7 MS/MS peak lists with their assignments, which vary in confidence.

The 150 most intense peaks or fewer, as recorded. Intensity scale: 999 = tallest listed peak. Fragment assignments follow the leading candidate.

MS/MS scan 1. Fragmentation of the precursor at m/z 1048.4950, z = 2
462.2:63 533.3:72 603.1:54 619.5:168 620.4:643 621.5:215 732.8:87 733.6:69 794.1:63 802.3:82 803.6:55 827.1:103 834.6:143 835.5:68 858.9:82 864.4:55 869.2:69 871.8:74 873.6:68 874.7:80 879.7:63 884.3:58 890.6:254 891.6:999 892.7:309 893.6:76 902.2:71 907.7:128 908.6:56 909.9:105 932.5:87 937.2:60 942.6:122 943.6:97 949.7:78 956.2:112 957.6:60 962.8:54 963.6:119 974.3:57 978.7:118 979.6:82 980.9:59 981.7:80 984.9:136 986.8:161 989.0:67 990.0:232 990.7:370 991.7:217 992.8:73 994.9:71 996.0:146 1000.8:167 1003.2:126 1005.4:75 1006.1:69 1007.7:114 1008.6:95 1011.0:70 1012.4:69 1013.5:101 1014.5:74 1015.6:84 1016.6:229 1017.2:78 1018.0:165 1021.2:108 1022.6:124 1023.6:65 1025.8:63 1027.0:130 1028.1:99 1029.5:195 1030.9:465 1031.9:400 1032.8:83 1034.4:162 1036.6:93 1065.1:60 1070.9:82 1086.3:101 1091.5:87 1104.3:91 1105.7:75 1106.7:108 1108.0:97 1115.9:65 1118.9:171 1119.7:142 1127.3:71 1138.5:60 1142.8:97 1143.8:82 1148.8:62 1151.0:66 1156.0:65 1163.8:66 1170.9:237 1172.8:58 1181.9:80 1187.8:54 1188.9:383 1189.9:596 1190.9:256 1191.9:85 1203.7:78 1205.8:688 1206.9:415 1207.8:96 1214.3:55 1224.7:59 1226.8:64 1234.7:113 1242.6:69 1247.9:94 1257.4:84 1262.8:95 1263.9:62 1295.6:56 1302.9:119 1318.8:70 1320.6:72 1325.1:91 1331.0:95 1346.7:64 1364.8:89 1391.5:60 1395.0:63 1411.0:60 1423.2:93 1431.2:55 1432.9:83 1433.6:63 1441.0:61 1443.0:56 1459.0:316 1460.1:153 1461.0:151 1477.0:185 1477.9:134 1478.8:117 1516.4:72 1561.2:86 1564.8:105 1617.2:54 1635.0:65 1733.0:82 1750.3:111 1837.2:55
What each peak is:
- y4, 462.2
- y5, 533.3
- y6, 620.4
- y6 isotope, 621.5
- y8, 834.6
- y8 isotope, 835.5
- y9-H2O, 873.6
- a8, 879.7
- y9, 891.6
- y9 isotope, 892.7
- b8, 907.7
- b8 isotope, 908.6
- b9, 978.7
- b9 isotope, 979.6
- y10, 990.7
- y10 isotope, 991.7
- b10, 1106.7
- y11, 1118.9
- y11 isotope, 1119.7
- y12-NH3, 1172.8
- b11-H2O, 1187.8
- y12, 1189.9
- y12 isotope, 1190.9
- b11, 1205.8
- b11 isotope, 1206.9
- b12, 1262.8
- b12 isotope, 1263.9
- y13, 1302.9
- b13-NH3, 1346.7
- b14-H2O, 1459.0
- b14-H2O isotope, 1460.1
- b14, 1477.0
- b14 isotope, 1477.9
- b16, 1635.0
- b17-NH3, 1733.0
Matches:
1. M[+15.9949]ISTSEEIAQVGTISAN[+0.9840]GDR: 90%

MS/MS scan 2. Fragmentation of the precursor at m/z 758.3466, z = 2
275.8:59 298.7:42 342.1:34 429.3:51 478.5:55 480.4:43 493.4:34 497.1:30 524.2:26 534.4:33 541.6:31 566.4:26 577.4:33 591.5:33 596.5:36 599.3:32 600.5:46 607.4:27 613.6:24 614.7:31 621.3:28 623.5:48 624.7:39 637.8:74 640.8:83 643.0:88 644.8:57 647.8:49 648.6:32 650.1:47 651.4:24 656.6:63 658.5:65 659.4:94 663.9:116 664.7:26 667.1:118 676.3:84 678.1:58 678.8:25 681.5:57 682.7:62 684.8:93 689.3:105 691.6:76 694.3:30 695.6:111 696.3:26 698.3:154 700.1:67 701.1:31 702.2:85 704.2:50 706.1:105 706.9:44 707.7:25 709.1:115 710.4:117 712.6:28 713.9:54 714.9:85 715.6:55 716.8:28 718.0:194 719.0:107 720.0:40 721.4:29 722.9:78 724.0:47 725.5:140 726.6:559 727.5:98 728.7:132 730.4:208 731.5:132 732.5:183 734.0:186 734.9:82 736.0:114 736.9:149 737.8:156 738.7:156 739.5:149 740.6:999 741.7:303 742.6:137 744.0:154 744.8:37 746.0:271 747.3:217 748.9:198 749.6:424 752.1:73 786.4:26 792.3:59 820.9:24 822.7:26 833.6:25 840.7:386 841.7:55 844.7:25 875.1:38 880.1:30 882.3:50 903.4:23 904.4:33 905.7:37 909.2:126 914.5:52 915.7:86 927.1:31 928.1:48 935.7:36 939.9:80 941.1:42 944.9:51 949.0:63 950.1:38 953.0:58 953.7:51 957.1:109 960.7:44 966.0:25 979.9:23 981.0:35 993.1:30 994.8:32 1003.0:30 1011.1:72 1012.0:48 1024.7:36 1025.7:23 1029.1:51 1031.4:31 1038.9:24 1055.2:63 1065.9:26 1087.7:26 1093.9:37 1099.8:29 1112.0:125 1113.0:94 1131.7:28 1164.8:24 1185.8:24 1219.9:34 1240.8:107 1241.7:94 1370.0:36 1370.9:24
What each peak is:
- b6-NH3, 659.4
- b6, 676.3
- y12 2+, 684.8
- p-H2O 2+, 749.6
- y7, 840.7
- y7 isotope, 841.7
- y11, 1240.8
- y11 isotope, 1241.7
Matches:
1. M[+15.9949]QEGTLSLM[+31.9898]QMAK: 20%
2. M[+15.9949]QEGTLSLMQM[+31.9898]AK: 10%
3. something unlisted: 70%
The doubt is over which residue is modified.

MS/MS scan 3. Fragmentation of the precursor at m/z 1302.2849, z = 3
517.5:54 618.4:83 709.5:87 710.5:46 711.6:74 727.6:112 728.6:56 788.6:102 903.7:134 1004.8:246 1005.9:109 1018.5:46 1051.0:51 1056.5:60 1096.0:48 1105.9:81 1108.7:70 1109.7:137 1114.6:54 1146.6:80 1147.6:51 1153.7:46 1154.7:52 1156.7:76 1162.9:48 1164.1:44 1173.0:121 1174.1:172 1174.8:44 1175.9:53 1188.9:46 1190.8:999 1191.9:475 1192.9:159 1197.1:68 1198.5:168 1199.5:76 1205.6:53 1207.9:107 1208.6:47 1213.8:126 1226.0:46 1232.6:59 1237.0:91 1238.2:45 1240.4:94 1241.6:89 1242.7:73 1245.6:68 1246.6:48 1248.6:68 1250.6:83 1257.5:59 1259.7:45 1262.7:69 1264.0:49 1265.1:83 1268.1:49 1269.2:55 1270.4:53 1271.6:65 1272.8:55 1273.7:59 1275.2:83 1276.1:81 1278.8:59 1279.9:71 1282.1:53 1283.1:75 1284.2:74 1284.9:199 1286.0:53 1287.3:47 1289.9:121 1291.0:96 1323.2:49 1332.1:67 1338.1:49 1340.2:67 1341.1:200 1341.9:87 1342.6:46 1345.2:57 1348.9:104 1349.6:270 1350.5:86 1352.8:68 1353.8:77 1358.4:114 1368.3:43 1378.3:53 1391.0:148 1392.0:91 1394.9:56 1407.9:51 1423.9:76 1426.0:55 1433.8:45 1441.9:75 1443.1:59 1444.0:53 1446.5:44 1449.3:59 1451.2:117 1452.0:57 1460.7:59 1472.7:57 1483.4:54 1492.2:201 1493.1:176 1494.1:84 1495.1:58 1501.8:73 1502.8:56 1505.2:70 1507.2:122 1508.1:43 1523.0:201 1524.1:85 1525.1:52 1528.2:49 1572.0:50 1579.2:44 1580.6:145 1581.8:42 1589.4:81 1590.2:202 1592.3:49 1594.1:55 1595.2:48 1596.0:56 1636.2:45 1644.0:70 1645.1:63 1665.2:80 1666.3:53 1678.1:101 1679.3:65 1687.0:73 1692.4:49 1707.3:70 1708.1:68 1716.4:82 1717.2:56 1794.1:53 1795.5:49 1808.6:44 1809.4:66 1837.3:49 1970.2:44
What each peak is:
- y4, 517.5
- y5, 618.4
- b7, 727.6
- b7 isotope, 728.6
- y7, 788.6
- y8, 903.7
- y9, 1004.8
- y9 isotope, 1005.9
- b11, 1153.7
- y10, 1190.8
- b25-H2O 2+, 1198.5
- y11, 1289.9
- y11 isotope, 1291.0
- y26 2+, 1341.1
- b28-H2O 2+, 1348.9
- b14, 1352.8
- y12, 1391.0
- y12 isotope, 1392.0
- b15, 1423.9
- b16, 1523.0
- b16 isotope, 1524.1
- y31-H2O 2+, 1580.6
- y31 2+, 1589.4
- b17, 1594.1
- b17 isotope, 1595.2
- b18, 1665.2
- b18 isotope, 1666.3
- y14, 1678.1
- b19, 1794.1
Matches:
1. M[+15.9949]TPQPGVPAEEAGAAVAAESSTGTWTTVWTDGLTNLDR with an M+1 precursor: 65%
2. something unlisted: 35%

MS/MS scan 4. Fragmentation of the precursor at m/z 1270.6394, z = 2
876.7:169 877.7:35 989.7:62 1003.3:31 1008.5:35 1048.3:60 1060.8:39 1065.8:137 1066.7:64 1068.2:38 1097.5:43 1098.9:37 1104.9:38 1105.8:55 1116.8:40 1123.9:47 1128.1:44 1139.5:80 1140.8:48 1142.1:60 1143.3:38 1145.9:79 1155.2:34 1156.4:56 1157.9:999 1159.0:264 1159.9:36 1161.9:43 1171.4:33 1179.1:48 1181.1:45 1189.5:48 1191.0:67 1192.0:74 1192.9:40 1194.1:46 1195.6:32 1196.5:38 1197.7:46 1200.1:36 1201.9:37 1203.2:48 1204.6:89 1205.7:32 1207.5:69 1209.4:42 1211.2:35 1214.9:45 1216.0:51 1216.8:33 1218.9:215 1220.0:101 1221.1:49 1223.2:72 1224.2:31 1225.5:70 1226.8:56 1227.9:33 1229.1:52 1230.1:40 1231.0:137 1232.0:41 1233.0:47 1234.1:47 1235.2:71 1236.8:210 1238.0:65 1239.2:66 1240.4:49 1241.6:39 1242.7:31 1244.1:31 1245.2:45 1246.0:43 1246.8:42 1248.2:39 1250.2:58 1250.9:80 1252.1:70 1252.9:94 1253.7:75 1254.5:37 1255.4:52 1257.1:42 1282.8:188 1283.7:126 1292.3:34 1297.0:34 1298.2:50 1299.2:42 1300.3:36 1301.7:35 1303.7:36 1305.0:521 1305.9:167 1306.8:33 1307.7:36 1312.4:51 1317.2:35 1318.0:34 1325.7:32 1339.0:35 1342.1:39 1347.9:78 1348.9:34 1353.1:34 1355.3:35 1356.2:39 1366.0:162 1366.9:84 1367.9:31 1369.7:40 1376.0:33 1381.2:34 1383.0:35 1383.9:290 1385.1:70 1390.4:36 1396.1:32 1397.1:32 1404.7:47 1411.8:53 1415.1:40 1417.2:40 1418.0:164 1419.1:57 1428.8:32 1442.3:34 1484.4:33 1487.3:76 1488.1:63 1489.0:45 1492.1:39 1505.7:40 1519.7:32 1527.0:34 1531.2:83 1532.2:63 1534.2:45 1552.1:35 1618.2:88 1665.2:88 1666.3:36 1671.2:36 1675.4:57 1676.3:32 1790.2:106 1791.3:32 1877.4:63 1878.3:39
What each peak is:
- y8, 876.7
- y8 isotope, 877.7
- y9, 989.7
- y10, 1060.8
- y11, 1157.9
- y11 isotope, 1159.0
- b11-H2O, 1218.9
- b11-H2O isotope, 1220.0
- b11, 1236.8
- b11 isotope, 1238.0
- y12, 1305.0
- y12 isotope, 1305.9
- b12-H2O, 1366.0
- b12, 1383.9
- b12 isotope, 1385.1
- y13, 1418.0
- y13 isotope, 1419.1
- y14, 1531.2
- y14 isotope, 1532.2
- y15, 1618.2
- y17, 1790.2
- y17 isotope, 1791.3
Matches:
1. LYQMQSN[+0.9840]GSLLFPAINVNDSVTK: 85%
2. something unlisted: 15%

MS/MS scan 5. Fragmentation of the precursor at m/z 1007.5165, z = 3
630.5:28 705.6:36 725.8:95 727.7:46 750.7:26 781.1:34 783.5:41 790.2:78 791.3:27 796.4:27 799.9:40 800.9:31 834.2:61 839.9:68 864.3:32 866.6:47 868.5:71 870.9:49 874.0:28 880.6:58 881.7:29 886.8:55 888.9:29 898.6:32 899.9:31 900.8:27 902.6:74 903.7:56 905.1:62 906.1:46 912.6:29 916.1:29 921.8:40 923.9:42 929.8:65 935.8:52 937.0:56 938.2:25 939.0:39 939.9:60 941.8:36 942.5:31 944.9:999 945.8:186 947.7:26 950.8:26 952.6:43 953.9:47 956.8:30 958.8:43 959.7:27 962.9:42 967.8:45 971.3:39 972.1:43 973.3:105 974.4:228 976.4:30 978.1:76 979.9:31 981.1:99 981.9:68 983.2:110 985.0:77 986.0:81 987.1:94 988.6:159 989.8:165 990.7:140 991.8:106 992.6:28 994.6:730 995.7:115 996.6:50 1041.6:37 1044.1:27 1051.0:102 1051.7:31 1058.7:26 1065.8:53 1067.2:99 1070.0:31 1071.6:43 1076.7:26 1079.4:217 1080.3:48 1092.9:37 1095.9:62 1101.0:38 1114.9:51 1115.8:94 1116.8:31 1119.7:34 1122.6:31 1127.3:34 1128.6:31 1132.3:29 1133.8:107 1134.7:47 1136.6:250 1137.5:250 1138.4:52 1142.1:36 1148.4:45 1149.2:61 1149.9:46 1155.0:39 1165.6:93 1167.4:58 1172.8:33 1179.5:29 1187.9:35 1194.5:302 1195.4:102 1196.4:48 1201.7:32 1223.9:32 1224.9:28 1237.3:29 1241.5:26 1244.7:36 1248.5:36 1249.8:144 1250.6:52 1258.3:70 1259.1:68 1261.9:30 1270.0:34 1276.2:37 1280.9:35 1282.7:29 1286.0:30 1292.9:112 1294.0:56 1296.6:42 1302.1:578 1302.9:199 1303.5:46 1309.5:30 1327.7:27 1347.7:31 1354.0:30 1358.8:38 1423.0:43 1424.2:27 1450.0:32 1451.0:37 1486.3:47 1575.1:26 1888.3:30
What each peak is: no ion series assigned
Matches: no confident match

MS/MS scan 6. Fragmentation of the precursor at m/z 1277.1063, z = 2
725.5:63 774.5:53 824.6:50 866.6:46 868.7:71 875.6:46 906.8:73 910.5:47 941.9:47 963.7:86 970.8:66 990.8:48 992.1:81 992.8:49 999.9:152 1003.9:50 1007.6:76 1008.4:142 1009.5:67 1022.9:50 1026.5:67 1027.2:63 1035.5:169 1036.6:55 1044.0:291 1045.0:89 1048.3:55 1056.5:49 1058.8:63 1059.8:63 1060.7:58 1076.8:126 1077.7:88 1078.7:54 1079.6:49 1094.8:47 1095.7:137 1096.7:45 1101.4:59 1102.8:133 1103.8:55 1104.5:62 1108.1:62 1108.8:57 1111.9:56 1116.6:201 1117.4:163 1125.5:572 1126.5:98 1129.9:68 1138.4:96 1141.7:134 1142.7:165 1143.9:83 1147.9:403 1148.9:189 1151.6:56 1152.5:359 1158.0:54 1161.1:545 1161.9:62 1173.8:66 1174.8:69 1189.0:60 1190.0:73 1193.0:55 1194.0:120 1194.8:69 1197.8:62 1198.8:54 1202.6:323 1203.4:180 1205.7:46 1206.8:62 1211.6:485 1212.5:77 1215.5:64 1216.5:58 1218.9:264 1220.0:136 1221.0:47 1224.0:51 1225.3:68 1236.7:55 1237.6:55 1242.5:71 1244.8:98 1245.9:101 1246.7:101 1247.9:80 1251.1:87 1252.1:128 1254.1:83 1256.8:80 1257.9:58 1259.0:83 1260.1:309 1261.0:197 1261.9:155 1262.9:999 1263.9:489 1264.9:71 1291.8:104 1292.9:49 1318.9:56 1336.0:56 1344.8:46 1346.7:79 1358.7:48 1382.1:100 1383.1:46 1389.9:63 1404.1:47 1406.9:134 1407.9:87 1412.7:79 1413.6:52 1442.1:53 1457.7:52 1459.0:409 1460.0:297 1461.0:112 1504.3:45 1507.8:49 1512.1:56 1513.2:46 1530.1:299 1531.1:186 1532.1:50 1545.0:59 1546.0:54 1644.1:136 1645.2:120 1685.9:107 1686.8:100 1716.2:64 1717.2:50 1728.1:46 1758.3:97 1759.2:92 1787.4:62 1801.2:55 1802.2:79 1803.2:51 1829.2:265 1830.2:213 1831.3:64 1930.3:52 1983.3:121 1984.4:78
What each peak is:
- y6, 725.5
- b9, 963.7
- b19 2+, 1008.4
- b20 2+, 1044.0
- b10-H2O, 1058.8
- b10-NH3, 1059.8
- b10, 1076.8
- b10 isotope, 1077.7
- y10, 1095.7
- y10 isotope, 1096.7
- b21 2+, 1125.5
- b11-H2O, 1129.9
- b11, 1147.9
- b11 isotope, 1148.9
- b12-H2O, 1244.8
- b12-NH3, 1245.9
- b12, 1262.9
- b12 isotope, 1263.9
- y12, 1291.8
- y12 isotope, 1292.9
- y13, 1406.9
- y13 isotope, 1407.9
- b14, 1459.0
- b14 isotope, 1460.0
- b15, 1530.1
- b15 isotope, 1531.1
- b16, 1644.1
- b16 isotope, 1645.2
- y16, 1728.1
- b17, 1758.3
- b17 isotope, 1759.2
- b18, 1829.2
- b18 isotope, 1830.2
- y18, 1930.3
Matches:
1. GPLENLSDHLADPVANNAWAYATN: 99%

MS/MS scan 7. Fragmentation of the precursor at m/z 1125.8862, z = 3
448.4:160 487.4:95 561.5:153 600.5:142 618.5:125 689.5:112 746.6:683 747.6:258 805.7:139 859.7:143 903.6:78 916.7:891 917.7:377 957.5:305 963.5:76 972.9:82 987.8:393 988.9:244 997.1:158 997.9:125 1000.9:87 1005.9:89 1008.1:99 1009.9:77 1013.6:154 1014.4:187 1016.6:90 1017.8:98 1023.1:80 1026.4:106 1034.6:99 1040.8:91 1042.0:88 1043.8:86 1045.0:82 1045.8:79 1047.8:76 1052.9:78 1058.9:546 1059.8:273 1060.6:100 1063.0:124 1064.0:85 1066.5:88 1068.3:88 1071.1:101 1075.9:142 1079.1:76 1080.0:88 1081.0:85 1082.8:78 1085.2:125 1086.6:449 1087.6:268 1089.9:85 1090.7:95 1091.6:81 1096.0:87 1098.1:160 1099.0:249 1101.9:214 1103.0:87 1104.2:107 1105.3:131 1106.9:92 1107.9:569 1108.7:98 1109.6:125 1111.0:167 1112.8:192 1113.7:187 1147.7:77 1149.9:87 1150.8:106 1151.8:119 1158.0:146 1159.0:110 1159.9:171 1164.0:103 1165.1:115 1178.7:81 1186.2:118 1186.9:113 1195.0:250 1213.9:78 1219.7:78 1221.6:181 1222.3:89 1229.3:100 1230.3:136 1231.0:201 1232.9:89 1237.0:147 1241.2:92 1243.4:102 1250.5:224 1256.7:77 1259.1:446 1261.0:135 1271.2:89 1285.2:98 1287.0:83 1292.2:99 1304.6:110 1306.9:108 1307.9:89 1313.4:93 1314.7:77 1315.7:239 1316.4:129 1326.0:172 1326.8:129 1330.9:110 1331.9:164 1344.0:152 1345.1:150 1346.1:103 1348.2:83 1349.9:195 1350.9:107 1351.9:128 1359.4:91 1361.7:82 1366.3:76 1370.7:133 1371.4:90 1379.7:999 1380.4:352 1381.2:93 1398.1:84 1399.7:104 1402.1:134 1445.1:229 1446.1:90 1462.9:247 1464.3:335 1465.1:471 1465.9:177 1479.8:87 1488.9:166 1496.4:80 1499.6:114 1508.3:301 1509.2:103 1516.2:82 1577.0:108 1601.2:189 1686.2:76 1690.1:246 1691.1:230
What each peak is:
- y4, 448.4
- b6, 487.4
- y5, 561.5
- b7-H2O, 600.5
- b7, 618.5
- y6, 689.5
- y7, 746.6
- y7 isotope, 747.6
- y8, 859.7
- b10, 903.6
- y9, 916.7
- y9 isotope, 917.7
- y19 2+, 957.5
- y10, 987.8
- y10 isotope, 988.9
- y20 2+, 1014.4
- b11, 1034.6
- b21 2+, 1045.8
- y11, 1058.9
- y11 isotope, 1059.8
- y12, 1158.0
- y12 isotope, 1159.0
- b23 2+, 1159.9
- b25 2+, 1231.0
- b26 2+, 1259.1
- y13, 1287.0
- b14, 1349.9
- b14 isotope, 1350.9
- y27 2+, 1379.7
- b15, 1462.9
- b30 2+, 1465.1
- y29 2+, 1488.9
- b31 2+, 1508.3
- b17, 1690.1
- b17 isotope, 1691.1
Matches:
1. SGAALSMPGMMDTVLNLGLN[+0.9840]DEVAAGLGQISGER: 65%
2. SGAALSMPGMMDTVLN[+0.9840]LGLNDEVAAGLGQISGER: 15%
3. SGAALSMPGMMDTVLNLGLNDEVAAGLGQISGER with an M+1 precursor: 5%
4. something unlisted: 15%

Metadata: Organism: Selaginella moellendorffii. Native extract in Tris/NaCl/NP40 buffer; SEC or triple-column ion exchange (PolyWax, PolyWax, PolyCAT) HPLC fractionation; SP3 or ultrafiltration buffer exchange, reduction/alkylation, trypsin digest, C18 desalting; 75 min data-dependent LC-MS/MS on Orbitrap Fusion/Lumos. Enzyme: trypsin. The measurements were made on Orbitrap Fusion Lumos. Fragment tolerance: 0.5 m/z.